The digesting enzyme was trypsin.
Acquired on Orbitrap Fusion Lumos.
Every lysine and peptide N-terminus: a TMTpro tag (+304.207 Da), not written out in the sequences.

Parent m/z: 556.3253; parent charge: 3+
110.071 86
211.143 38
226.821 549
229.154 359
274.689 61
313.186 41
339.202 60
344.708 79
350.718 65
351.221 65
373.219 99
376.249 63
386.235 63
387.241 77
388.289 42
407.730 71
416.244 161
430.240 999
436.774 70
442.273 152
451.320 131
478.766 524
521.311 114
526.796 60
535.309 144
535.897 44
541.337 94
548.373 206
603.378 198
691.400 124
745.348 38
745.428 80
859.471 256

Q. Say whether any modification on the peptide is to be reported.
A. No modifications to list.

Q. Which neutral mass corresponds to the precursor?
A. 1665.954 Da. Working: subtract the proton mass 1.00728 from the m/z, then multiply by 3.

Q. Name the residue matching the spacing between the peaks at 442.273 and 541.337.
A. The spacing comes out at 99.064. That corresponds to valine (V), residue mass 99.068.

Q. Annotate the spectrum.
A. {"y2 +PL": 229.154, "b1 +H": 442.273, "b2 +V": 541.337, "b3^2 +F": 344.708, "b4 +G": 745.428, "b4^2": 373.219, "b5 +N": 859.471, "b5^2": 430.240, "b6^2 +P": 478.766, "b7^2 +L": 535.309, "y2-H2O": 211.143, "y3-H2O": 339.202, "b7-NH3^2": 526.796, "Imm-H": 110.071}

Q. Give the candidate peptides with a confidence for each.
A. HVFGNPLIQQPL
Probability: 0.99

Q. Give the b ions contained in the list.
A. b1, b2, b3, b4, b5, b6 and b7.

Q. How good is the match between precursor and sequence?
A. Calculated m/z: 556.3248; error: +0.8 ppm.